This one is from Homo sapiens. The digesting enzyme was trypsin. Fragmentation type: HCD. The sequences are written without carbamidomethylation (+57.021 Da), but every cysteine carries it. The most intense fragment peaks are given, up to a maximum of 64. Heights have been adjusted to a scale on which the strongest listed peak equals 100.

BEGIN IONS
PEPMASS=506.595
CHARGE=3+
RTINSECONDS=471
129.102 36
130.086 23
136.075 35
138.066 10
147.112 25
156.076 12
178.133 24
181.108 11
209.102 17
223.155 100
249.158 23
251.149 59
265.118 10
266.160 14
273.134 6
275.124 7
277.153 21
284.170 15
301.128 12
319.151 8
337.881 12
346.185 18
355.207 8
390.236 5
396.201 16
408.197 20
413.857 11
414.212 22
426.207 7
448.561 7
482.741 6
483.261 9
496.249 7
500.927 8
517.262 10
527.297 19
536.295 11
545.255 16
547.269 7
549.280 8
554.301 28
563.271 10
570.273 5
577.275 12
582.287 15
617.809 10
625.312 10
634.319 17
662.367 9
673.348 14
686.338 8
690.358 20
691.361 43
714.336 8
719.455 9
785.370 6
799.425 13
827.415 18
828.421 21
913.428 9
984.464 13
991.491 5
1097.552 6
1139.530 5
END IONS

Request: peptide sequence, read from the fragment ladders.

From precursor m/z 506.595 and charge 3+, the neutral mass comes to 1516.763 Da.

y ladder, starting at 19.018 for water plus a proton, read from the C-terminus:
y1 147.112: +128.094 = K
y2 284.170: +137.058 = H
y3 355.207: +71.037 = A
y4 483.261: +128.054 = Q
y5 554.301: +71.040 = A
y6 691.361: +137.060 = H
y7 828.421: +137.060 = H
y8 991.491: +163.070 = Y
Last y ion to whole peptide (MH+): 526.28 = an unassigned stretch

b series, read from the N-terminus, beginning at a proton (1.007):
b2 251.149: +250.142 = a gap, perhaps H + L/I
b3 414.212: +163.063 = Y
b4 527.297: +113.085 = L/I
b5 690.358: +163.061 = Y
b6 827.415: +137.057 = H

Partial sequence: (250.142 Da)YLYHHAQAHK. Mass does not tell L from I, so L stands for either.

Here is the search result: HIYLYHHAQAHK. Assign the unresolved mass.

- HI: calculated 250.143, observed 250.142
Whole peptide: calculated 1516.769 Da, measured 1516.763.

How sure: confident
Annotated peaks: 129.102 (y1-18), 130.086 (y1-17), 136.075 (Y immonium), 147.112 (y1), 181.108 (internal HA-28), 209.102 (internal HA), 223.155 (a2), 249.158 (internal IY-28), 251.149 (b2), 266.160 (y2-18), 273.134 (internal YH-28), 275.124 (internal HH), 277.153 (internal IY), 284.170 (y2), 301.128 (internal YH), 346.185 (y6^2), 355.207 (y3), 390.236 (internal IYL), 396.201 (b3-18), 408.197 (internal HAQA), 414.212 (b3), 482.741 (b7^2), 483.261 (y4), 496.249 (y8^2), 500.927 (prec-17^3), 527.297 (b4), 554.301 (y5), 577.275 (internal YLYH), 582.287 (b9^2), 617.809 (b10^2), 634.319 (y10^2), 662.367 (a5), 686.338 (b11^2), 690.358 (b5), 691.361 (y6), 799.425 (a6), 827.415 (b6), 828.421 (y7), 991.491 (y8)